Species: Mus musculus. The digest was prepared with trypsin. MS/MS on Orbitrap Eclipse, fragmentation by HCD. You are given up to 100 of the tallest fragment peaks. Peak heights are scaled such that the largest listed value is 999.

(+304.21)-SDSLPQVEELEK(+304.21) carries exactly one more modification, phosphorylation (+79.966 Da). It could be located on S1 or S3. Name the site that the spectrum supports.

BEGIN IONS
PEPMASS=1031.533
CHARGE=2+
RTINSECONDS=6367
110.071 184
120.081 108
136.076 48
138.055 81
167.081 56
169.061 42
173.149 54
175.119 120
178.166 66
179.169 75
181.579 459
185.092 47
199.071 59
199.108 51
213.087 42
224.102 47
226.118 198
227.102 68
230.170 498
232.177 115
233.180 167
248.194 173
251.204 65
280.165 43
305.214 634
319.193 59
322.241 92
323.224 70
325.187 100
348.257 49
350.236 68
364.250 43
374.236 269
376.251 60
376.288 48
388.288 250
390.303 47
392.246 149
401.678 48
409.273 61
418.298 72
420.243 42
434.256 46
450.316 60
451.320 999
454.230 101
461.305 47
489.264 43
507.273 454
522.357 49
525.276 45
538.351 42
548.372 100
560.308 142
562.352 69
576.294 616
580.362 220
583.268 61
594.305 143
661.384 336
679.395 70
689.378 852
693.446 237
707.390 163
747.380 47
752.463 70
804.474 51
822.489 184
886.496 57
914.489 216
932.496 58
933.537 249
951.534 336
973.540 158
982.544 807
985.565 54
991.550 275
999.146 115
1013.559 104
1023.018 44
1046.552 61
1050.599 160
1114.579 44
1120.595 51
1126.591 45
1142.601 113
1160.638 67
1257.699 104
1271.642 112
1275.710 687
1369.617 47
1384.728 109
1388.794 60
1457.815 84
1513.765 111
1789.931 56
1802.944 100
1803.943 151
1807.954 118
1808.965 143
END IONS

S3 fits b1 at 392.246 and b2 at 507.273; the alternative, S1, fails to. S3 bears the modification, and the peptide is (+304.21)-SDS(+79.97)LPQVEELEK(+304.21).

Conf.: 0.99
Peaks accounted for: 226.12 is PQ internal; 305.21 is whole tag; 325.19 is PQV internal; 364.25 is a1; 392.25 is b1; 451.32 is y1; 454.23 is PQVE internal; 489.26 is b2-H2O; 507.27 is b2; 562.35 is y2-H2O; 576.29 is b3-H3PO4; 580.36 is y2; 583.27 is PQVEE internal; 689.38 is b4-H3PO4; 693.45 is y3; 804.47 is y4-H2O; 822.49 is y4; 914.49 is b6-H3PO4; 951.53 is y5; 982.54 is prec-H3PO4²⁺; 1013.56 is b7-H3PO4; 1023.02 is prec-NH3²⁺; 1050.60 is y6; 1142.60 is b8-H3PO4; 1160.64 is y7-H2O; 1257.70 is y8-H2O; 1271.64 is b9-H3PO4; 1275.71 is y8; 1369.62 is b9; 1384.73 is b10-H3PO4; 1388.79 is y9; 1457.82 is y10-H3PO4; 1513.77 is b11-H3PO4